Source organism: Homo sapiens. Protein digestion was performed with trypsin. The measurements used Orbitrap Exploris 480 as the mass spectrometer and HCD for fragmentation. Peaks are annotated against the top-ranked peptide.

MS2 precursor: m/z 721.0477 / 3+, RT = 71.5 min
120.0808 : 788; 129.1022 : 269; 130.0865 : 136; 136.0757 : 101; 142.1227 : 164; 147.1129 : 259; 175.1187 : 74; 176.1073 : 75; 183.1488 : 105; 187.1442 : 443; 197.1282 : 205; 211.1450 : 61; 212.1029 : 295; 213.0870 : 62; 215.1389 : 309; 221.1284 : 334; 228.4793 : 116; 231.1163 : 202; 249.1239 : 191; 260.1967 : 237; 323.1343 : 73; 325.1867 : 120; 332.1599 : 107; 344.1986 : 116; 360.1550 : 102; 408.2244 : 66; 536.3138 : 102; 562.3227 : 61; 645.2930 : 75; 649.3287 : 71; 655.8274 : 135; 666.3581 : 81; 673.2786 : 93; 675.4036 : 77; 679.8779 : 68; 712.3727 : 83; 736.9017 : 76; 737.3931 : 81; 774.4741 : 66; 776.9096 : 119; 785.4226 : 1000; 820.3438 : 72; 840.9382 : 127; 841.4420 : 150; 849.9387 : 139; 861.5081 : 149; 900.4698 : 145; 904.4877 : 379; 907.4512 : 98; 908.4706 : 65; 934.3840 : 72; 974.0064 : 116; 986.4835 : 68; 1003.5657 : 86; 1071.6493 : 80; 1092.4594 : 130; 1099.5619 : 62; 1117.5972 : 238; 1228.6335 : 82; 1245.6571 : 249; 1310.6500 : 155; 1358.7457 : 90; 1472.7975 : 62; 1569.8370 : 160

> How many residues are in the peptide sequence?
Residues: 18.

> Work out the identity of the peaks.
147.1129: y1 | 260.1967: y2 | 536.3138: y4 | 904.4877: y7 | 1003.5657: y8 | 1117.5972: y9 | 1245.6571: y10 | 1358.7457: y11 | 679.8779: y11²⁺ | 1472.7975: y12 | 736.9017: y12²⁺ | 1569.8370: y13 | 785.4226: y13²⁺ | 849.9387: y14²⁺ | 900.4698: y15²⁺ | 974.0064: y16²⁺ | 215.1389: b2 | 129.1022: y1-H2O | 130.0865: y1-NH3 | 1228.6335: y10-NH3 | 776.9096: y13-NH3²⁺ | 840.9382: y14-H2O²⁺ | 197.1282: b2-H2O | 344.1986: b3-H2O | 187.1442: a2 | 212.1029: internal-PN | 221.1284: internal-TF-CO | 249.1239: internal-TF | 325.1867: internal-PNI | 666.3581: internal-PNIQNV | 120.0808: Imm-F | 841.4420: y14-H2O²⁺ isotope

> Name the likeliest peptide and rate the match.
ITFTEPNIQNVPRDFEIK [confident, 99%]
Another precursor seems to contribute: REEEEFNTGPLSVLTQSVK, charge 3, m/z 721.70; its peaks: 562.3227: y5 | 673.2786: b5 | 675.4036: y6 | 774.4741: y7 | 820.3438: b6 | 861.5081: y8 | 934.3840: b7 | 1092.4594: b9